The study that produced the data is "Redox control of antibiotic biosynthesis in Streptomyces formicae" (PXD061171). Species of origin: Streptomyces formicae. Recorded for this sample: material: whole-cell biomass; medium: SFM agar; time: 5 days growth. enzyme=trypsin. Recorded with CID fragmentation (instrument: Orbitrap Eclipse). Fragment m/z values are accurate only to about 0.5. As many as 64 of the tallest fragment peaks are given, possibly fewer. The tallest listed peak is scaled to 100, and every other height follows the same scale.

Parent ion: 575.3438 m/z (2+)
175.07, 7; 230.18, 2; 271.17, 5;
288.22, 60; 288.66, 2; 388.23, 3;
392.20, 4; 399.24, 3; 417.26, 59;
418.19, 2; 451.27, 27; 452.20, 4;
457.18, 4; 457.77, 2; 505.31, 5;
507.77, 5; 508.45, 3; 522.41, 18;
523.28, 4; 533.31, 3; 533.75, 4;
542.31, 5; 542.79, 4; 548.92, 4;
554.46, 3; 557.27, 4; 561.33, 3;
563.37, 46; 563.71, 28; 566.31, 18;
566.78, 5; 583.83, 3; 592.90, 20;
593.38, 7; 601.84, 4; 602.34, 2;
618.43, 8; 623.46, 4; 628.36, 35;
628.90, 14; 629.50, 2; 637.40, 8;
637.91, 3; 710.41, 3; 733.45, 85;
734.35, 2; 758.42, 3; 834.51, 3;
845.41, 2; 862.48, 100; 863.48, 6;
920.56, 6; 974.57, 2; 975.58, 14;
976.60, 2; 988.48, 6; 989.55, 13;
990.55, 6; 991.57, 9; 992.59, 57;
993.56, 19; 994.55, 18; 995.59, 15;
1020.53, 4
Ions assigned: y1 at 175.07, y2 at 288.22, y3 at 417.26, y6 at 758.42, b1 at 392.20, b2 at 505.31, b3 at 618.43, b4 at 733.45, b5 at 862.48, b6 at 975.58, y2-NH3 at 271.17, y3-H2O at 399.24, y5-NH3 at 628.36, a5 at 834.51, precursor-H2O 2+ at 566.31, y3 iso1 at 418.19, b4 iso1 at 734.35, b5 iso1 at 863.48, b6 iso1 at 976.60
Rank 1: [+304.2071]-SILDELR (0.99)
Modified residues: a TMTpro tag on the N-terminus
Elemental formula: C44[13C]7H89N11[15N]2O16
Theoretical neutral mass: 1148.6726 Da
Matched intensity: 51%
Cleavages seen: 6 of 6
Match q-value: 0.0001
Measured neutral mass: 1148.673 Da